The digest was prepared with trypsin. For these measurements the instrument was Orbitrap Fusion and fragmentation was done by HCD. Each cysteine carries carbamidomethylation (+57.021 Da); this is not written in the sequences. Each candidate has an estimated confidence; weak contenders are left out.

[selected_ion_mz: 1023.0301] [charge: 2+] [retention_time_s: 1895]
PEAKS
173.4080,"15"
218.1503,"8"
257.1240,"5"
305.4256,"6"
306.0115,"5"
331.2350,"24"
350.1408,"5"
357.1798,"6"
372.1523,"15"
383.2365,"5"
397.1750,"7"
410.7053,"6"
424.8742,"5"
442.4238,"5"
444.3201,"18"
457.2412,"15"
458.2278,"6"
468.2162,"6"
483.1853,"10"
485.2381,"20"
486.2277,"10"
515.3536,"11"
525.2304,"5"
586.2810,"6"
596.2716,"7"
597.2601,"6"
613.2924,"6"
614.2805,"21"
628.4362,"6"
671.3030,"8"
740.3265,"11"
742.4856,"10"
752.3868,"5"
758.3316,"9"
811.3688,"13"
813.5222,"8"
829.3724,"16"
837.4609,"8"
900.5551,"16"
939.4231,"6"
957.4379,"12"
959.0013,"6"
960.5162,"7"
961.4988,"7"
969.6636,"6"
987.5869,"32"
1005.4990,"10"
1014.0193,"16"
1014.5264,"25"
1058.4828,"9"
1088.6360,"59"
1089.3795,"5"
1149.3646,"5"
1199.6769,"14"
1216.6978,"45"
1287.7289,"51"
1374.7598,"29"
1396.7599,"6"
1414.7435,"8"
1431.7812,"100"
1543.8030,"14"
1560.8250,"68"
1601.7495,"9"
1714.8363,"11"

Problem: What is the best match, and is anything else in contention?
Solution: GAQDLQ[Deamidated]GSAQTSSANLAIIAK
Est. probability: 99%

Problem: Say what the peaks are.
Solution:
218.1503 y2
331.2350 y3
444.3201 y4
515.3536 y5
628.4362 y6
742.4856 y7
813.5222 y8
900.5551 y9
987.5869 y10
1088.6360 y11
1216.6978 y12
1287.7289 y13
1374.7598 y14
1431.7812 y15
1560.8250 y16
837.4609 y17^2
959.0013 y19^2
257.1240 b3
372.1523 b4
485.2381 b5
614.2805 b6
671.3030 b7
758.3316 b8
829.3724 b9
957.4379 b10
1058.4828 b11
1601.7495 b17
1714.8363 b18
1199.6769 y12-NH3
1414.7435 y15-NH3
1543.8030 y16-NH3
468.2162 b5-NH3
596.2716 b6-H2O
597.2601 b6-NH3
740.3265 b8-H2O
811.3688 b9-H2O
939.4231 b10-H2O
457.2412 a5
586.2810 a6
1014.0193 precursor-H2O^2
1014.5264 precursor-NH3^2
357.1798 int QDL

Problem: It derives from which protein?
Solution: NMT1/THI5 like protein (FEAC_16880, A0A0D8FTJ8), residues 257 to 277.

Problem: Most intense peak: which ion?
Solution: The ion y15 gives the peak at m/z 1431.7812; it corresponds to the last 15 residues (GSAQTSSANLAIIAK), charge 1+.